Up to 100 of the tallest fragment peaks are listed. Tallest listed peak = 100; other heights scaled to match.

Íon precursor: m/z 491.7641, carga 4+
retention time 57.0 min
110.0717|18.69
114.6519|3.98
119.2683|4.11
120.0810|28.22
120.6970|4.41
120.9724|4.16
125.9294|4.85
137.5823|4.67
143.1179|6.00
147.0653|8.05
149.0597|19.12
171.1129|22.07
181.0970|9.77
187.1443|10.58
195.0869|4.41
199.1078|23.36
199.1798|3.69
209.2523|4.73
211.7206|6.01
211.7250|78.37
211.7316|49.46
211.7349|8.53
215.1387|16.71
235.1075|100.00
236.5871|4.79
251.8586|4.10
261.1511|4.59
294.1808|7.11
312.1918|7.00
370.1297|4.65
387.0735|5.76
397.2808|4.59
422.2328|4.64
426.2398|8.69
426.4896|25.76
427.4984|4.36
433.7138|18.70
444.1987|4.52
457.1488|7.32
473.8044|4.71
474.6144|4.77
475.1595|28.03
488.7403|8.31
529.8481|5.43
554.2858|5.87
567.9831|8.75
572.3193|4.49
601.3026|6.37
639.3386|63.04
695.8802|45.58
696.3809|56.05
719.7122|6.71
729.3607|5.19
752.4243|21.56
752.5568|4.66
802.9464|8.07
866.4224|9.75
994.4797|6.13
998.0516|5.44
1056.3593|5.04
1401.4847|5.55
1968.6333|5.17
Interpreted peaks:
y5	601.3026
y6 +Q	729.3607
y7 +H	866.4224
y7++	433.7138
y8 +Q	994.4797
y9++ +L	554.2858
y11++ +GL	639.3386
y12++ +L	695.8802
y13++ +I	752.4243
y14++ +T	802.9464
y15+++ +P	567.9831
y15++++	426.2398
y8-H2O++	488.7403
a2	235.1075
internal LG-CO	143.1179
internal LG	171.1129
internal PT-H2O	181.0970
internal TI-CO	187.1443
internal PT	199.1078
internal TI	215.1387
internal PTI-H2O	294.1808
internal PTI	312.1918
internal ILGL	397.2808
imm H	110.0717
imm F	120.0810
y12++ iso1	696.3809
First choice: DFPTILGLLQHQTTHSR
Probability: 99%
PTMs: none; Chemical formula: C87H138N26O26; Mass error: -0.1 ppm; Bonds covered: 10 of 16; Organism: Homo sapiens; Residues whose order the peaks leave open: D1-F2, G7-L8, T13-R17

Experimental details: The biological source of the sample is Homo sapiens. Conditions of this sample: strain: U2OS; material: cells; extract: SUMO-modified peptides enriched; method: Q Exactive HF, fractionated; fraction: fraction 6. The sample was digested using trypsin. Acquired with HCD fragmentation.